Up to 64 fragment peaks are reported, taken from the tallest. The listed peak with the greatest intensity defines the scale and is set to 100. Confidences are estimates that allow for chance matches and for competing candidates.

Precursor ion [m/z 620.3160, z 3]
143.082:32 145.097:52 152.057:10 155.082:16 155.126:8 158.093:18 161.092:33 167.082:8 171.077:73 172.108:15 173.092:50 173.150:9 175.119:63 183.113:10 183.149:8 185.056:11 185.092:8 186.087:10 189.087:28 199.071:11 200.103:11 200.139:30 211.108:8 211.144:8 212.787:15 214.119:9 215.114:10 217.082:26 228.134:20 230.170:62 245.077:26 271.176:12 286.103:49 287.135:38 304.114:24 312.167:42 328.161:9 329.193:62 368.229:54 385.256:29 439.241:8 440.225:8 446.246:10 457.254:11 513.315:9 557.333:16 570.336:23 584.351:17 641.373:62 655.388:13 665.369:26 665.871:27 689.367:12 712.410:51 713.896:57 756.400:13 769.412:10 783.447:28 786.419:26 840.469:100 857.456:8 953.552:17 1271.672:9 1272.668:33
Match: STDEPSEK[+229.1629]DALQPGR (confidence 99%)
Modified residues: a TMT 6/10/11-plex tag on K8 | Precursor mass error: -0.5 ppm | Matched intensity: 48% | Protein match: Fructose-1,6-bisphosphatase 1 (Fbp1, Q9QXD6) | Position in protein: 144-158 | Precursor neutral mass: 1857.926 Da
Peak annotations: 175.119 y1+ | 329.193 y3+ | 457.254 y4+ | 570.336 y5+ | 641.373 y6+ | 756.400 y7+ | 557.333 y8++ | 665.369 y10++ | 713.896 y11++ | 189.087 b2+ | 304.114 b3+ | 158.093 y1-NH3+ | 215.114 y2-NH3+ | 312.167 y3-NH3+ | 439.241 y4-H2O+ | 440.225 y4-NH3+ | 769.412 y12-H2O++ | 171.077 b2-H2O+ | 286.103 b3-H2O+ | 161.092 a2+ | 689.367 int. SEK[+229.1629]D | 786.419 int. PSEK[+229.1629]D | 857.456 int. PSEK[+229.1629]DA | 230.170 intact tag | 665.871 y10++ iso1

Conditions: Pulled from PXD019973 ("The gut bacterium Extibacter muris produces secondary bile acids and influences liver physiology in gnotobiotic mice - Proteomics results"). The sample under study is from Mus musculus. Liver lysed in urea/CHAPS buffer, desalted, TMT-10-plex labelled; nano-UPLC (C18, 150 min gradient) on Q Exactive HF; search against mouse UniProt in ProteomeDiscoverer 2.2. Recorded for this sample: material: liver. The proteins had been digested by trypsin. Acquisition instrument: Q Exactive HF.